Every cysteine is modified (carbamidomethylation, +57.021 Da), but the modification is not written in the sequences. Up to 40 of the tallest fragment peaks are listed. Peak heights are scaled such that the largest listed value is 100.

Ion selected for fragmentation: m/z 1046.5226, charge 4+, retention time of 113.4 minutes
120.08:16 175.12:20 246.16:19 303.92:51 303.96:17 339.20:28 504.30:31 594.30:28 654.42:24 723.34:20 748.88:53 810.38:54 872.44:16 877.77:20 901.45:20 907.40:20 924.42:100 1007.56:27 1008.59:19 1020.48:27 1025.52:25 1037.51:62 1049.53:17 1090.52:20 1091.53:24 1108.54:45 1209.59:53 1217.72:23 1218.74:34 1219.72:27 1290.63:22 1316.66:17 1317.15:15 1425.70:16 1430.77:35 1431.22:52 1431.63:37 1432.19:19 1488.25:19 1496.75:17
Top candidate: AALPSHVVTMLDNFPTN[Deamidated]LHPM[Oxidation]SQLSAAITALNSESNFAR (confidence 0.60); AALPSHVVTMLDNFPTNLHPM[Oxidation]SQLSAAITALNSESNFAR via the M+1 peak (confidence 0.10); AALPSHVVTMLDNFPTNLHPM[Oxidation]SQ[Deamidated]LSAAITALNSESNFAR (confidence 0.10)
Observed mass: 4182.061 Da
Peak annotations for the first candidate:
175.12 → y1
246.16 → y2
594.30 → y5
723.34 → y6
810.38 → y7
924.42 → y8
1037.51 → y9
1108.54 → y10
1209.59 → y11
1496.75 → b14
748.88 → b14²⁺
1316.66 → b24²⁺
1431.22 → b27²⁺
1049.53 → b30³⁺
907.40 → y8-NH3
1020.48 → y9-NH3
1090.52 → y10-H2O
1091.53 → y10-NH3
120.08 → imm. F

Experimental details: The sample derives from Mus musculus. Digested with trypsin. The measurements used Q Exactive HF-X as the mass spectrometer and HCD for fragmentation.